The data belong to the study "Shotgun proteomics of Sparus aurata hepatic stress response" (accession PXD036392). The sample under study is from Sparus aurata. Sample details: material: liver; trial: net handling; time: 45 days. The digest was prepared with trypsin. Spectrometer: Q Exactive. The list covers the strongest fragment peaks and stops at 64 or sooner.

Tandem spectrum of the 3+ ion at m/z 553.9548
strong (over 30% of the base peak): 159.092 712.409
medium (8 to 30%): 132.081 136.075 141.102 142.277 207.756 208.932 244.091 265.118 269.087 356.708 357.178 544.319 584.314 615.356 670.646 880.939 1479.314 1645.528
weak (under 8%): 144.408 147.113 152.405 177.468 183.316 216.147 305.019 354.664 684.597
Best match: EYWENLLPASGRPK
Match confidence: probable
Theoretical neutral mass: 1658.8417 Da; Precursor error: +0.6 ppm; Matched intensity: 60%; Cleavages seen: 4 of 13; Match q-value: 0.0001; Measured neutral mass: 1658.843 Da
Identified fragments:
| m/z | ion |
|---|---|
| 147.113 | y1 |
| 544.319 | y5 |
| 615.356 | y6 |
| 712.409 | y7 |
| 356.708 | y7++ |
| 265.118 | a2 |
| 244.091 | internal EN |
| 357.178 | internal ENL |
| 136.075 | Imm-Y |
| 159.092 | Imm-W |